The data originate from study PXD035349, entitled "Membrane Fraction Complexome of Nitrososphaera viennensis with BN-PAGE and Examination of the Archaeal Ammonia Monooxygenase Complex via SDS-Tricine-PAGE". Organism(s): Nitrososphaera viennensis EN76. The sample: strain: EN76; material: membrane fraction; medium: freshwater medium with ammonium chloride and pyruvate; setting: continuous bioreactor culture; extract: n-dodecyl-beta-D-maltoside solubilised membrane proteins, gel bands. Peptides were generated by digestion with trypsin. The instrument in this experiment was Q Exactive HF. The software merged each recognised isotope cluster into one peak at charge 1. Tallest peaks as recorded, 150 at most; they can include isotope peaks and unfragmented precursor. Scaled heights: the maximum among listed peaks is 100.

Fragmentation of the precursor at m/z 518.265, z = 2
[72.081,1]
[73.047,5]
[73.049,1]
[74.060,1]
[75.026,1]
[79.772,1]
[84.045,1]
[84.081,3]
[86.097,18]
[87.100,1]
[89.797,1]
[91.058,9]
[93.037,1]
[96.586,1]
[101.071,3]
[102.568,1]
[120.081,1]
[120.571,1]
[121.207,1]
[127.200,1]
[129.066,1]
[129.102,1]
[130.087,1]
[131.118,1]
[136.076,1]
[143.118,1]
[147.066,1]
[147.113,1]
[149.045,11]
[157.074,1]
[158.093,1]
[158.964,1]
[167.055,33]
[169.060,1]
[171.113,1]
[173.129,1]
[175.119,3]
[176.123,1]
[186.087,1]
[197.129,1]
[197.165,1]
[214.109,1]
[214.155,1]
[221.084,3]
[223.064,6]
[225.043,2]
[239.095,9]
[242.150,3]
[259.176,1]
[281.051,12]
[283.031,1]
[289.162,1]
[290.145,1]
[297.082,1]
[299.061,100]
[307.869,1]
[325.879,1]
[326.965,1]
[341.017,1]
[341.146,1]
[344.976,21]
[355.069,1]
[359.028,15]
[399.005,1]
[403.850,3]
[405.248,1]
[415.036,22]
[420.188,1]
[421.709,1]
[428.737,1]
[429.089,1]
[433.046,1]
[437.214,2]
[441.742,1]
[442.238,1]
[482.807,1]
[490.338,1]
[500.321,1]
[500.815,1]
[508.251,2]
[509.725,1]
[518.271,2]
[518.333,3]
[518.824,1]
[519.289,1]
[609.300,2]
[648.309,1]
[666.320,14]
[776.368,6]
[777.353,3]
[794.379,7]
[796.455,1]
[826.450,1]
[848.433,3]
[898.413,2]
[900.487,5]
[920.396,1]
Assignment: AGIQGTAFDR
Posterior probability: 99%
Molecular formula: C44H70N14O15
Bonds covered: 8 of 9
From protein: Protease Do-like 1, chloroplastic (degP, A0A060HVI3)
Residues: 327-336
Neutral mass: 1034.515 Da
Interpreted peaks: 86.097 immonium L/I | 666.320 y6 | 794.379 y7 | 776.368 y7-H2O | 777.353 y7-NH3 | 175.119 y1 | 242.150 b3 | 101.071 a2 | 437.214 y3 | 508.251 y4 | 609.300 y5 | 84.045 immonium Q-NH3 | 648.309 y6-H2O | 290.145 y2 | 420.188 y3-NH3 | 87.100 immonium L/I iso1 | 129.066 b2 | 120.081 immonium F | 214.155 a3 | 158.093 y1-NH3 | 74.060 immonium T | 176.123 y1 iso1